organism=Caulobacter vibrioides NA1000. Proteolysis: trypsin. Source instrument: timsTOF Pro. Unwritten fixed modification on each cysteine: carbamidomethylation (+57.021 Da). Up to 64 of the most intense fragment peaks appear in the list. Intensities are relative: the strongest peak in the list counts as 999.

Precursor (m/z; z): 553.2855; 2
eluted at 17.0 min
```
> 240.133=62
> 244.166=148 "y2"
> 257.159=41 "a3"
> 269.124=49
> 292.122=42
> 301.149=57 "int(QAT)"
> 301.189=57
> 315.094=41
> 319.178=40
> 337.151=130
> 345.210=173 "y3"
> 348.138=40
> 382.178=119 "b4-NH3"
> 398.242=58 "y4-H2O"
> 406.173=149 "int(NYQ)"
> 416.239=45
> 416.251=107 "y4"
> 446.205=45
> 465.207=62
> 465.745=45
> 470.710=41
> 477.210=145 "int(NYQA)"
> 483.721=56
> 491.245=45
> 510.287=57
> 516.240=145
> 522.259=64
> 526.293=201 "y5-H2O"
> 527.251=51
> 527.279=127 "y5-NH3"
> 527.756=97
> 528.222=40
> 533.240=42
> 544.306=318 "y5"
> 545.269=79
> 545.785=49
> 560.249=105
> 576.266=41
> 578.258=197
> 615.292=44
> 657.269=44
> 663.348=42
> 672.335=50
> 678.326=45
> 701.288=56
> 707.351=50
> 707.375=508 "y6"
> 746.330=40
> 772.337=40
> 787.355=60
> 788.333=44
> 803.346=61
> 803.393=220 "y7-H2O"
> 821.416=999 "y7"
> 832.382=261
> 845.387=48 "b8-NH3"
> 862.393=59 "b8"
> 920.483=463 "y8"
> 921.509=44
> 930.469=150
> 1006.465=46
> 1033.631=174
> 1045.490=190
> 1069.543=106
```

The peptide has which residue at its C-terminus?
Lysine [K].

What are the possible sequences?
#1 ANVNYQATPK (99%)

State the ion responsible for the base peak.
m/z 821.416: y7, the last 7 residues (NYQATPK), charge 1+.